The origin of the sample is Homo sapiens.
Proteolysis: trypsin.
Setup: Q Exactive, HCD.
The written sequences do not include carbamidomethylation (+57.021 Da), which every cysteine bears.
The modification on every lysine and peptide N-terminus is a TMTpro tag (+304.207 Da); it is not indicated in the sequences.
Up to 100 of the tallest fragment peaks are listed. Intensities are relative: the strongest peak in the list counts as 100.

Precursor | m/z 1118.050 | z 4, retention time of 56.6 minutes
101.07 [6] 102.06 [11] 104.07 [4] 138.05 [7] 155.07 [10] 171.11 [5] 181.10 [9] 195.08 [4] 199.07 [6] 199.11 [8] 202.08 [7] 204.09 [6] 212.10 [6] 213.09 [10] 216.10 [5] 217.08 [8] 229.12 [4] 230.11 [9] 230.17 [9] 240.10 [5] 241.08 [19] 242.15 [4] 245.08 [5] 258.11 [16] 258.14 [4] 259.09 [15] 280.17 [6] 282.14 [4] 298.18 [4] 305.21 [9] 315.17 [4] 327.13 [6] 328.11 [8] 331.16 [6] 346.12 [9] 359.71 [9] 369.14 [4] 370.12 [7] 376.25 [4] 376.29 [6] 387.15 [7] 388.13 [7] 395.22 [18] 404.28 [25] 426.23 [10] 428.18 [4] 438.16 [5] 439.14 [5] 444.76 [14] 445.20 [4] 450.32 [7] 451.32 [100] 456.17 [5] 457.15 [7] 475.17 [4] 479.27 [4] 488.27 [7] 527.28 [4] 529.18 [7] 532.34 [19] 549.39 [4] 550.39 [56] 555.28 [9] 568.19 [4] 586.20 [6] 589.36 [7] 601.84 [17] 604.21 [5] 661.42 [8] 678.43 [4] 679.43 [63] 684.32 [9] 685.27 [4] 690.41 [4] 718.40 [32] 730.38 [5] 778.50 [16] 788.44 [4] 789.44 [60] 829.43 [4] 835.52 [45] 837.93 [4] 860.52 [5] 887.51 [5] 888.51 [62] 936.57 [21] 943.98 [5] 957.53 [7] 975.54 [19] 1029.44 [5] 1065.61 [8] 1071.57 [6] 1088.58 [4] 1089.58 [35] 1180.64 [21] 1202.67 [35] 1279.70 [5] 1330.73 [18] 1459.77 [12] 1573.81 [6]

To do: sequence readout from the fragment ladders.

The precursor has m/z 1118.050 and charge 4+, which gives a neutral mass of 4468.171 Da.

y-ion series, C-terminus onward, starting at 19.018 (water plus a proton):
y1 451.32: +432.30 = K(+304.21)
y2 550.39: +99.07 = V
y3 679.43: +129.04 = E
y4 778.50: +99.07 = V
y5 835.52: +57.02 = G
y6 936.57: +101.05 = T
y7 1065.61: +129.04 = E
y8 1180.64: +115.03 = D
y9 1279.70: +99.06 = V
Gap from the last y ion to MH+: 3189.48 = an open gap

b series (read from the N-terminus; start 1.007, a proton):
b1 404.28: +403.27 = V with the terminal +304.21
b2 532.34: +128.06 = Q
b3 589.36: +57.02 = G
b4 718.40: +129.04 = E
b5 789.44: +71.04 = A
b6 888.51: +99.07 = V
b7 975.54: +87.03 = S
b8 1089.58: +114.04 = N
b9 1202.67: +113.09 = L/I
b10 1330.73: +128.06 = Q
b11 1459.77: +129.04 = E
b12 1573.81: +114.04 = N

Between the cleavages of b 1573.81 and y 1279.70, by the precursor mass: 1616.68 = an open gap

These steps get as far as VQGEAVSNLQEN<1616.68>VDETGVEVK, leaving the gaps open. L = Leu or Ile.

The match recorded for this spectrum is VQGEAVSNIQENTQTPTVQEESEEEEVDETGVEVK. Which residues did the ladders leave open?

TQTPTVQEESEEEE accounts for the 1616.68 gap (calc. 1616.669).
The peptide's calculated mass is 4468.175 Da.

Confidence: 0.99
Annotation:
ion	m/z
y1	451.32
y2	550.39
y3	679.43
y4	778.50
y5	835.52
y6	936.57
y7	1065.61
y8	1180.64
y9	1279.70
b1	404.28
b2	532.34
b3	589.36
b4	718.40
b5	789.44
b6	888.51
b7	975.54
b8	1089.58
b9	1202.67
b10	1330.73
b11	1459.77
b12	1573.81
y3-H2O	661.42
b7-H2O	957.53
b8-H2O	1071.57
a1	376.29
a4	690.41
a6	860.52
int. AV	171.11
int. TP-H2O	181.10
int. ES-H2O	199.07
int. TP	199.11
int. SN	202.08
int. TQ-H2O	212.10
int. NT	216.10
int. ES	217.08
int. EV	229.12
int. TQ	230.11
int. QE-H2O	240.10
int. EE-H2O	241.08
int. IQ	242.15
int. DE	245.08
int. QE	258.11
int. AVS	258.14
int. EE	259.09
int. PTV-H2O	280.17
int. PTV	298.18
int. SNI	315.17
int. EES-H2O	328.11
int. TQT	331.16
int. EES	346.12
int. QEE-H2O	369.14
int. EEE-H2O	370.12
int. QEE	387.15
int. EEE	388.13
int. PTVQ	426.23
int. NTQT	445.20
int. EESE	475.17
int. PTVQE	555.28
int. PTVQEE	684.32
imm(Q)	101.07
imm(E)	102.06
cleaved tag	305.21